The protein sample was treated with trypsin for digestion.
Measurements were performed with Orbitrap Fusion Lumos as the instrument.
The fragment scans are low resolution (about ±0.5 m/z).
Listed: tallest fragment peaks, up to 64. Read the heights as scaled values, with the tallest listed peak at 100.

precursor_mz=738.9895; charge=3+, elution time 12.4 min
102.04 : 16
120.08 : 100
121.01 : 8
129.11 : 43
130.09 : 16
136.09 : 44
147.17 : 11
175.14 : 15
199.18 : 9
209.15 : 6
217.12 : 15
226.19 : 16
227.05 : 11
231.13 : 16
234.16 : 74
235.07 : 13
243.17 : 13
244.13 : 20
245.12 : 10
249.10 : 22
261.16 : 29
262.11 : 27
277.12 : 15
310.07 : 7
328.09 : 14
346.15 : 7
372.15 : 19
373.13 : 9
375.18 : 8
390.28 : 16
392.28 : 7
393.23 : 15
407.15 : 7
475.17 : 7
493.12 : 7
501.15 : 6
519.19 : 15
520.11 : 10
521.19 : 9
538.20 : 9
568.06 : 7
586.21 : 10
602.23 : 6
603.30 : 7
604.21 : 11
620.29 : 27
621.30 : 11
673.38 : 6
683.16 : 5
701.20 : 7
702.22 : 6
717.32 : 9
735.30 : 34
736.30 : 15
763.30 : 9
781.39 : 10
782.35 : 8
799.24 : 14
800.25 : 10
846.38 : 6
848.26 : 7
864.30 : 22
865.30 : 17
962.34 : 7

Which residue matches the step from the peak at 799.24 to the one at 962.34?
The observed gap, 163.10, agrees with the residue mass of tyrosine (Y), 163.06.

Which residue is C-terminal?
K, that is, lysine.

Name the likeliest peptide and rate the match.
1. NFMDKYYLEFEDTEENK	0.99

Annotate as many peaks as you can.
147.17: y1; 261.16: y2; 390.28: y3; 519.19: y4; 620.29: y5; 735.30: y6; 864.30: y7; 393.23: b3; 799.24: b6; 962.34: b7; 538.20: b8 2+; 129.11: y1-H2O; 243.17: y2-H2O; 372.15: y3-H2O; 501.15: y4-H2O; 602.23: y5-H2O; 717.32: y6-H2O; 846.38: y7-H2O; 375.18: b3-H2O; 234.16: a2; 244.13: b2-H2O or y2-NH3; 781.39: b6-H2O or y12-H2O 2+; 120.08: imm(F); 136.09: imm(Y); 621.30: y5 M+1; 736.30: y6 M+1

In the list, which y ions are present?
y1, y2, y3, y4, y5, y6 and y7.

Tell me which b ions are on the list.
b3, b6, b7 and b8.

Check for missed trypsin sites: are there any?
1 missed, following K5.

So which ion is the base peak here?
Assignment for m/z 120.08: imm(F), i.e. the immonium ion of phenylalanine.